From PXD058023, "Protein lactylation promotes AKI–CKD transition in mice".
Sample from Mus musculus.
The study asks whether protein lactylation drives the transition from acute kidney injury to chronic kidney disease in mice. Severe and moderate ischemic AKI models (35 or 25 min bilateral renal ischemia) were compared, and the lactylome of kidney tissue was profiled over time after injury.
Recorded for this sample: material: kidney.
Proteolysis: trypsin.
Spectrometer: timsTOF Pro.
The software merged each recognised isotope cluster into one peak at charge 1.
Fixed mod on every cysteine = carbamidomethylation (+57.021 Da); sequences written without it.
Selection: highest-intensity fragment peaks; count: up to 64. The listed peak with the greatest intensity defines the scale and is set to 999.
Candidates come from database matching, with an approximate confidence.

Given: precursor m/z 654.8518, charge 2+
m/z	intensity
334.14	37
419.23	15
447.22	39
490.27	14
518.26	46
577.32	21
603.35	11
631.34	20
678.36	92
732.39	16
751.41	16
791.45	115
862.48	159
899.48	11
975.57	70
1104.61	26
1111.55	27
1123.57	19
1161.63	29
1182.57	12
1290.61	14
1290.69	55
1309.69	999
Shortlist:
- FGELALTK(hib)ESK: 85%
- other: 15%
Modifications: hydroxyisobutyrylation on K8 | Calculated monoisotopic mass: 1307.6973 Da | Precursor error: -6.3 ppm | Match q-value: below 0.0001 | From protein: Trifunctional enzyme subunit alpha, mitochondrial (Hadha, Q8BMS1) | Organism: Mus musculus
Peaks accounted for:
m/z 334.14: b_3
m/z 419.23: a_4
m/z 447.22: b_4
m/z 490.27: a_5
m/z 518.26: b_5
m/z 577.32: y_4
m/z 603.35: a_6
m/z 631.34: b_6
m/z 678.36: y_5
m/z 732.39: b_7
m/z 791.45: y_6
m/z 862.48: y_7
m/z 975.57: y_8
m/z 1104.61: y_9
m/z 1161.63: y_10